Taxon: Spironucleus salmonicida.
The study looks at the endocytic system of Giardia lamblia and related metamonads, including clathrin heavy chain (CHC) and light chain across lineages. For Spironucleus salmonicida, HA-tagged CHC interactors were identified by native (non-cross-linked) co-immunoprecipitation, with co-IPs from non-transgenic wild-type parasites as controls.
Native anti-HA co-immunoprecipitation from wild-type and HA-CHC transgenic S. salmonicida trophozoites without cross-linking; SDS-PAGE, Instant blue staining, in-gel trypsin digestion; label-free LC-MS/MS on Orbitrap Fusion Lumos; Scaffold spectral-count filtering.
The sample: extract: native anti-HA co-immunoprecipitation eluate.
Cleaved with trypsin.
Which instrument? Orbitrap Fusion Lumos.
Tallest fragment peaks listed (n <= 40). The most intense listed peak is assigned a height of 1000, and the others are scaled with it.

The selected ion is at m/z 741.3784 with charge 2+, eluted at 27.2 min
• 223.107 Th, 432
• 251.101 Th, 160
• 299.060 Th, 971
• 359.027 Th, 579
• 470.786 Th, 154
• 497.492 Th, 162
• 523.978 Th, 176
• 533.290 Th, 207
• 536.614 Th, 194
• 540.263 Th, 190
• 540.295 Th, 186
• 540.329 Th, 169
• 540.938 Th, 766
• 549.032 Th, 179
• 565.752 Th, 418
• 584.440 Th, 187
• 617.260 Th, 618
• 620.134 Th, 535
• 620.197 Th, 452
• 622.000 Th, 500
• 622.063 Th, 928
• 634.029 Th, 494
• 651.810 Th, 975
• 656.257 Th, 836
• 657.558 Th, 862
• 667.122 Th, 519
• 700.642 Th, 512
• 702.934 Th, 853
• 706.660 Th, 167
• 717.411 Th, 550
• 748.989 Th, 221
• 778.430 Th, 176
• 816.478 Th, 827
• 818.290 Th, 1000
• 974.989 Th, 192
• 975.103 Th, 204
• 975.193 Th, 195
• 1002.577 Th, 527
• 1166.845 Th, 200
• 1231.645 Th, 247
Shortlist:
1. SYNDSVVAIADTVK (90%)
Modified residues: none | Formula: C64H104N16O24 | Monoisotopic mass: 1480.7409 Da | Precursor mass error: +0.9 ppm | Intensity explained: 17% | Backbone bonds with an ion: 5 of 13 | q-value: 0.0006 | Precursor neutral mass: 1480.742 Da | Order taken from the database: S1-Y2, N3-D4, S5-V6, A8-I9, A10-K14
Peak labels: 223.11 is a2, 251.10 is b2, 533.29 is y5, 717.41 is y7, 816.48 is y8, 1002.58 is y10, 1231.65 is y12